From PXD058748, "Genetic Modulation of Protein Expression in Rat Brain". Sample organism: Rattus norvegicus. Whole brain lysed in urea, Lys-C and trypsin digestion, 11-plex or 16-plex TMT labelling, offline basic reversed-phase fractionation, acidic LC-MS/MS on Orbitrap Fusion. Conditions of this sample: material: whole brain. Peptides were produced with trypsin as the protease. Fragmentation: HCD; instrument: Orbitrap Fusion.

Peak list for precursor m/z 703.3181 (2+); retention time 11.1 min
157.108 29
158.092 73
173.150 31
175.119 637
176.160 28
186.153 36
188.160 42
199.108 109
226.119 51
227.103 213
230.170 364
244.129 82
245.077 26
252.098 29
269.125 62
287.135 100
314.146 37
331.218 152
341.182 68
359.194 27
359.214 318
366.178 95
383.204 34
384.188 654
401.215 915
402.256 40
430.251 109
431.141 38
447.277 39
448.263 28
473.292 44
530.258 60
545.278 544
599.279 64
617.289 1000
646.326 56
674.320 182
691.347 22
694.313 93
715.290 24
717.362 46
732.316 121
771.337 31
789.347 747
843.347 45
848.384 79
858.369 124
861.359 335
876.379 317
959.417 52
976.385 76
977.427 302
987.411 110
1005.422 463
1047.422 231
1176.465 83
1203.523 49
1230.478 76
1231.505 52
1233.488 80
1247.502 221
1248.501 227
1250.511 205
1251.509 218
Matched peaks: y1 +R 175.119; y3 +PE 401.215; y4 +E 530.258; y5 +S 617.289; y6 +D 732.316; y7 +E 861.359; y8 +D 976.385; y9 +A 1047.422; b1 +[+229.1629]-E 359.214; b2 +A 430.251; b3 +D 545.278; b4 +E 674.320; b5 +D 789.347; b6 +S 876.379; b7 +E 1005.422; y1-H2O 157.108; y1-NH3 158.092; y2-NH3 287.135; y3-H2O 383.204; y3-NH3 384.188; y5-H2O 599.279; y6-NH3 715.290; y7-H2O 843.347; b5-H2O 771.337; b6-H2O 858.369; b7-H2O 987.411; a1 331.218; a2 402.256; a4 646.326; a6 848.384; a7 977.427; parent-H2O(2+) 694.313; internal EP-CO 199.108; internal EP 227.103; internal DE 245.077; internal ADED 431.141; tag ion 230.170
Candidate: [+229.1629]-EADEDSEPER [99%]
Calculated mass: 1404.6208 Da
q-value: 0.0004
Protein: Ubiquitin carboxyl-terminal hydrolase 39 (Usp39, A6IAA2)